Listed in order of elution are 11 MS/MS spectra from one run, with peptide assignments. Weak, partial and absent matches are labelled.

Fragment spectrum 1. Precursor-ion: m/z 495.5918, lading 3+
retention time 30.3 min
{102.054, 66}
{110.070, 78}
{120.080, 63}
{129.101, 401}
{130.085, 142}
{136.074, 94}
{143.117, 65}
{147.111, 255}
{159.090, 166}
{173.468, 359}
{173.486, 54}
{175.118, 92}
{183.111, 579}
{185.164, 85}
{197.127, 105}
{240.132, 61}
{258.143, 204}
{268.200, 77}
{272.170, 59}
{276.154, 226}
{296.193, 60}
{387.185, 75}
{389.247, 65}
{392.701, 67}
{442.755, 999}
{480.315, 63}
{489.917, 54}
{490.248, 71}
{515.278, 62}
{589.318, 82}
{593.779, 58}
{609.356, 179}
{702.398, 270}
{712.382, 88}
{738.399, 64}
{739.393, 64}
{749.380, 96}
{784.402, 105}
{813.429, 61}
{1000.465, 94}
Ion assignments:
* 175.118 = y1
* 389.247 = y3
* 784.402 = y8
* 392.701 = y8 2+
* 1000.465 = y10
* 593.779 = y11 2+
* 489.917 = p-NH3 3+
* 102.054 = imm. E
* 110.070 = imm. H
* 159.090 = imm. W
* 490.248 = p-NH3 3+ M+1
Best hit: KGLWSEGGGSHTIR (0.90)
Molecular formula: C64H101N21O20
Protein: TNase-like domain-containing protein (ROHU_026652, A0A498MKL8)
Taxon: Labeo rohita

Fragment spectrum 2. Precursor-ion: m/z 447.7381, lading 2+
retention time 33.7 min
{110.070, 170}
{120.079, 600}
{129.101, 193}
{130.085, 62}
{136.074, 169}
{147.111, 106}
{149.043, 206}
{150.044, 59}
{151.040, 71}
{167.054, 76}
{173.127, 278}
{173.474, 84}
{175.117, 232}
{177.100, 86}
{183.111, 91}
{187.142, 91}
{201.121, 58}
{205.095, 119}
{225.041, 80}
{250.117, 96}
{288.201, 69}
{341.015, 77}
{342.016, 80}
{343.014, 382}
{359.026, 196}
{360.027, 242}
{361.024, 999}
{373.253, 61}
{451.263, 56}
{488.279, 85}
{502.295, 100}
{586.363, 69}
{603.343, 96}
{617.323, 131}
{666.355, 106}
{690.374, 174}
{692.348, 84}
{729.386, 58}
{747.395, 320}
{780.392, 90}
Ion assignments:
* 175.117 = y1
* 373.253 = y3
* 502.295 = y4
* 603.343 = y5
* 690.374 = y6
* 747.395 = y7
* 205.095 = b2
* 729.386 = y7-H2O
* 177.100 = a2
* 120.079 = imm. F
Best hit: FGSTEVVR (0.99)
Molecular formula: C39H63N11O13

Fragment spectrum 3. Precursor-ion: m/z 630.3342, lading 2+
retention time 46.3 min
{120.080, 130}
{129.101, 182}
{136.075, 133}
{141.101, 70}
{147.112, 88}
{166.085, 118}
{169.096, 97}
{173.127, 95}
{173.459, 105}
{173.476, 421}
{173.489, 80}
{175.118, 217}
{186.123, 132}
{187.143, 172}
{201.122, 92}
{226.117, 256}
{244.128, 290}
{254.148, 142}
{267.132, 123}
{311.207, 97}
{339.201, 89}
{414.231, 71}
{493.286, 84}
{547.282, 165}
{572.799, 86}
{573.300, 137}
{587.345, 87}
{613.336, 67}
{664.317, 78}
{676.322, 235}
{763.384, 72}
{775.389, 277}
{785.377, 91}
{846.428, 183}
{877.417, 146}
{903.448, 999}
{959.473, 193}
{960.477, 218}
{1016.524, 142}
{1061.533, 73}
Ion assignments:
* 175.118 = y1
* 547.282 = y5
* 676.322 = y6
* 775.389 = y7
* 846.428 = y8
* 903.448 = y9
* 1016.524 = y10
* 244.128 = b3
* 414.231 = b5
* 226.117 = b3-H2O
* 339.201 = b4-H2O
Best hit: AATIGAVEAATER (0.99)
Molecular formula: C52H90N16O20
Protein: Pyrroline-5-carboxylate reductase 3 (H4Q32_015219, A0ABQ8LNT5)
Taxon: Labeo rohita

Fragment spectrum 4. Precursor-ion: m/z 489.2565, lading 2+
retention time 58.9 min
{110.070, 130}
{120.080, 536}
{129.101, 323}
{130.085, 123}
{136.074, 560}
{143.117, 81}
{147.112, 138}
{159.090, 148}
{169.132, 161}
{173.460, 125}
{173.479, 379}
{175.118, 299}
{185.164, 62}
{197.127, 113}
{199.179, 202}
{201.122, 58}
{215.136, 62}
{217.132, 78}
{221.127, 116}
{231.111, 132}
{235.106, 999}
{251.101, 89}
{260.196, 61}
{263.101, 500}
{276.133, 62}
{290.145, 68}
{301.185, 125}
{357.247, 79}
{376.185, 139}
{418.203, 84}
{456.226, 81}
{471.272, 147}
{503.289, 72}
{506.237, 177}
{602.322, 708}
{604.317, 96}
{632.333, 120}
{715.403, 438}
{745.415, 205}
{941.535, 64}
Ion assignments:
* 175.118 = y1
* 290.145 = y2
* 418.203 = y3
* 602.322 = y5
* 715.403 = y6
* 263.101 = b2
* 376.185 = b3
* 235.106 = a2
* 120.080 = imm. F
Best hit: DFLIAQDR (0.99)
Molecular formula: C43H68N12O14

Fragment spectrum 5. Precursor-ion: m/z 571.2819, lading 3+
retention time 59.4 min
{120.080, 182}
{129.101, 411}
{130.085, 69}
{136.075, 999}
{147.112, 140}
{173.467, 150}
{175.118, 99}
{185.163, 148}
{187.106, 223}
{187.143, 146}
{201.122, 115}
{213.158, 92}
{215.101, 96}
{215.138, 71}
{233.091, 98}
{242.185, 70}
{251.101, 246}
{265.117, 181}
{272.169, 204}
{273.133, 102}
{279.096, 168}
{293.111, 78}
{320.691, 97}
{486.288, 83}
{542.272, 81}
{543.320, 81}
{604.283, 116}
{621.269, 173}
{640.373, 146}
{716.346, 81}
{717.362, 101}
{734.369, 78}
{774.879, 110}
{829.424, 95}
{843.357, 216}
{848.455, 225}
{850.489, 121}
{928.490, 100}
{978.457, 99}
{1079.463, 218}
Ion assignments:
* 147.112 = y1
* 621.269 = y5
* 1079.463 = y9
* 604.283 = y10 2+
* 717.362 = y12 2+
* 774.879 = y13 2+
* 279.096 = b2
* 129.101 = y1-H2O
* 130.085 = y1-NH3
* 716.346 = y6-H2O
* 251.101 = a2
* 136.075 = imm. Y
Best hit: YDLLKTEDLTDEEK (0.99)
Molecular formula: C74H118N16O30
Protein: Plastin-2 (ROHU_026910, A0A498MAX9)
Taxon: Labeo rohita

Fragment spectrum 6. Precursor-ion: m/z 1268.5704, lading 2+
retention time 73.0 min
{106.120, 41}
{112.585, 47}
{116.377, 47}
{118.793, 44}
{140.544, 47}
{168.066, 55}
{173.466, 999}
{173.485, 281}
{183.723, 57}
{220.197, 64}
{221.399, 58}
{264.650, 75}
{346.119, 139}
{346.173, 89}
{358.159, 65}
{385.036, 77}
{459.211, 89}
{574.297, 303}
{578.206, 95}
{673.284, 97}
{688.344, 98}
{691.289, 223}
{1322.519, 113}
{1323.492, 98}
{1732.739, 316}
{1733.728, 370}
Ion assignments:
* 574.297 = y5
* 688.344 = y6
* 1322.519 = y11
* 1732.739 = y15
* 346.173 = b3
* 691.289 = b6
* 673.284 = b6-H2O
* 346.119 = internal-TDE
* 358.159 = internal-DEI
Best hit: IMTTDEIPVDVDEC(cam)TENPGIC(cam)K (0.90)
Molecular formula: C104H170N26O41S3
Protein: Fibrillin-1 (ROHU_027527, A0A498M6Z5)
Taxon: Labeo rohita

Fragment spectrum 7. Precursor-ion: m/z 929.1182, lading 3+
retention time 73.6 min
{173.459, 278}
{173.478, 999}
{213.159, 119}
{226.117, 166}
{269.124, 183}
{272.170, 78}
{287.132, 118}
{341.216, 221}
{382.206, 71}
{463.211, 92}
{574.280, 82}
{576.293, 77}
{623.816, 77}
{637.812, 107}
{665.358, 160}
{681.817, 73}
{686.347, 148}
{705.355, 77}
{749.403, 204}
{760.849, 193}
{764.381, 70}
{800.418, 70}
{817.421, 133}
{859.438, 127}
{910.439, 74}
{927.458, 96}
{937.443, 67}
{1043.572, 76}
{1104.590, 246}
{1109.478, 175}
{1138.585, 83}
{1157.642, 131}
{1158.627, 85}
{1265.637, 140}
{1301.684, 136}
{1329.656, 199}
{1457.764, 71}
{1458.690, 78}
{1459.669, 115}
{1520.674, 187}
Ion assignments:
* 937.443 = y7
* 1109.478 = y9
* 1520.674 = y14
* 760.849 = y14 2+
* 686.347 = b6
* 927.458 = b9
* 1265.637 = b12
* 910.439 = b9-NH3
Best hit: YPNTPLPSGPIQPSGGLGDENQEYVR (0.60)
Probable co-eluting peptide: NATINNANILLQIDNSK, charge 2, m/z 928.50; its peaks: b3 287.132, y4 463.211, y5 576.293, y10 1157.642

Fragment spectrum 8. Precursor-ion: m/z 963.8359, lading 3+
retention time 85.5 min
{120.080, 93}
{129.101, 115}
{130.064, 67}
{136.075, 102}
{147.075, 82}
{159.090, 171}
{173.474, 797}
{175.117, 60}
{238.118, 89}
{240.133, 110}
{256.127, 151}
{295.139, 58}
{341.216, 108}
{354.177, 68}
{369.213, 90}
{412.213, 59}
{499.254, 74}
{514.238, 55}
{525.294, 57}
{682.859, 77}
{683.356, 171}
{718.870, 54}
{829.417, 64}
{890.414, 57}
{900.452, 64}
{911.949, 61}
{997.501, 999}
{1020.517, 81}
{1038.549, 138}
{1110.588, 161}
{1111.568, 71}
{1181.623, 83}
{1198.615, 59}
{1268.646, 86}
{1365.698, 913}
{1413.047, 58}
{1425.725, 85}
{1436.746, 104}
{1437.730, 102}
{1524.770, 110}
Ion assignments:
* 175.117 = y1
* 829.417 = y7
* 900.452 = y8
* 997.501 = y9
* 499.254 = y9 2+
* 1110.588 = y10
* 1181.623 = y11
* 1268.646 = y12
* 1365.698 = y13
* 683.356 = y13 2+
* 1436.746 = y14
* 718.870 = y14 2+
* 1038.549 = b10
* 1524.770 = b15
* 240.133 = b2-H2O
* 238.118 = internal-APS-H2O
* 256.127 = internal-APS
* 341.216 = internal-QVI
* 412.213 = internal-PSQV
* 120.080 = imm. F
* 136.075 = imm. Y
* 159.090 = imm. W
Best hit: EKPSQVIAGQWASAAPSALPASFGYSLR (0.90)
Molecular formula: C131H201N35O39

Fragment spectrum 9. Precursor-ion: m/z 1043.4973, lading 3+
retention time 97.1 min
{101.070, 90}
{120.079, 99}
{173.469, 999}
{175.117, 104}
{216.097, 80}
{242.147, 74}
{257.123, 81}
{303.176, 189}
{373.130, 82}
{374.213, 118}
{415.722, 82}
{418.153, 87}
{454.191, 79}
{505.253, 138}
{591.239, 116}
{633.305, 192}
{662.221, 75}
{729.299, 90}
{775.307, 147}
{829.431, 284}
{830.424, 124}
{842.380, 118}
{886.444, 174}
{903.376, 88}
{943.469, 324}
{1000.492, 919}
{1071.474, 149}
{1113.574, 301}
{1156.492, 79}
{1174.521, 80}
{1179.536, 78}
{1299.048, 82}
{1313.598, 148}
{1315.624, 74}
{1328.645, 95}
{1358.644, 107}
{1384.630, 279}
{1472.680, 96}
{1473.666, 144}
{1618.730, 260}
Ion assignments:
* 175.117 = y1
* 303.176 = y3
* 374.213 = y4
* 505.253 = y5
* 633.305 = y6
* 829.431 = y8
* 886.444 = y9
* 943.469 = y10
* 1000.492 = y11
* 1113.574 = y12
* 1472.680 = y15
* 418.153 = b4
* 662.221 = b6
* 775.307 = b7
* 903.376 = b9
* 1174.521 = b12
* 1156.492 = b12-H2O
* 216.097 = internal-SQ
* 242.147 = internal-QL
* 257.123 = internal-GAQ
* 373.130 = internal-QDE
* 101.070 = imm. Q
Best hit: DSSQDEIGASAILGAQLDDELGGGPVQMAGAR (0.99)
Molecular formula: C128H210N38O51S
Protein: Gelsolin (H4Q32_019540, A0ABQ8LNI7)
Taxon: Labeo rohita
Probable co-eluting peptide: AAFDDAIAELDTLSEESYK, charge 2, m/z 1044.49; its peaks: b6 591.239, y9 1071.474, y11 1313.598, y12 1384.630

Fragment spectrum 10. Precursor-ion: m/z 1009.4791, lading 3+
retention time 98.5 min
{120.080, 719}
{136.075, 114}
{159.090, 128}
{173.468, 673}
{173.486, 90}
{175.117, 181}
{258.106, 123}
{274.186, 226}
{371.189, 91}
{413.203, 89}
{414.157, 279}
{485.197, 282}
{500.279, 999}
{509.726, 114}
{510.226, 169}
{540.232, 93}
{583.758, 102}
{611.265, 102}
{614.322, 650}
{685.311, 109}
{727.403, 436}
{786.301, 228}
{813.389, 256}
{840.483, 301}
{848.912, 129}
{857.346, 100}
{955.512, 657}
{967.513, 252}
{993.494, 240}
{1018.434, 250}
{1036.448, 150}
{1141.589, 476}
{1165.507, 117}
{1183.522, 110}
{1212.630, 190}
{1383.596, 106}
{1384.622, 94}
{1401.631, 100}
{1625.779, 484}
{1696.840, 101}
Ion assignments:
* 175.117 = y1
* 274.186 = y2
* 500.279 = y4
* 614.322 = y5
* 727.403 = y6
* 840.483 = y7
* 955.512 = y8
* 1141.589 = y9
* 1212.630 = y10
* 1625.779 = y14
* 813.389 = y14 2+
* 848.912 = y15 2+
* 258.106 = b2
* 371.189 = b3
* 685.311 = b7
* 1036.448 = b10
* 1183.522 = b11
* 1401.631 = b13
* 540.232 = b5-NH3
* 611.265 = b6-NH3
* 1018.434 = b10-H2O
* 1165.507 = b11-H2O
* 1383.596 = b13-H2O
* 414.157 = internal-PSND
* 485.197 = internal-PSNDA
* 120.080 = imm. F
* 136.075 = imm. Y
* 159.090 = imm. W
Best hit: QEIEGAGSYTFFAPSNDAWDLLNPEVR (0.99)
Molecular formula: C136H196N34O45

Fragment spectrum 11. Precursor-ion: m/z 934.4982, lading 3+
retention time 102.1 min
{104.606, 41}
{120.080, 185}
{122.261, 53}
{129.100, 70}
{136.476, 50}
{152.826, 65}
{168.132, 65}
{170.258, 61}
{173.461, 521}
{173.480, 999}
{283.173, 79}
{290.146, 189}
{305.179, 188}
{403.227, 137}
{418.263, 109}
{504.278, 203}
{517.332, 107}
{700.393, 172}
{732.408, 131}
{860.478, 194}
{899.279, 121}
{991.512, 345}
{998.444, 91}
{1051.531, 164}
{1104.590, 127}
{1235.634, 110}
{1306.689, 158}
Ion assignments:
* 305.179 = y3
* 418.263 = y4
* 517.332 = y5
* 732.408 = y7
* 860.478 = y8
* 991.512 = y9
* 1104.590 = y10
* 1235.634 = y11
* 1306.689 = y12
* 1051.531 = y21 2+
* 290.146 = b3
* 403.227 = b4
* 504.278 = b5
* 700.393 = b7
* 129.100 = y1-H2O
* 120.080 = imm. F
Best hit: AAFITPVPGGVGPMTVAMLMQNTVLSAK (0.90)
Molecular formula: C125H209N31O35S3
Protein: Glycoprotein hormones alpha chain (ROHU_006171, A0A498MS17)
Taxon: Labeo rohita

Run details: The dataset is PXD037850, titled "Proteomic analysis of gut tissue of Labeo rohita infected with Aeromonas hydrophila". Derived from Labeo rohita. SDS lysis, FASP trypsin digestion, C18 tip cleanup; 1 ug peptides on Easy-nLC 1200 with Orbitrap Fusion, 120 min gradient, DDA, label-free quantification. Experimental condition: material: intestine tissue; treatment: vehicle (PBS injection); time: 48 hours post infection. The proteins underwent trypsin digestion. Fragmentation by HCD; spectra measured on Orbitrap Fusion.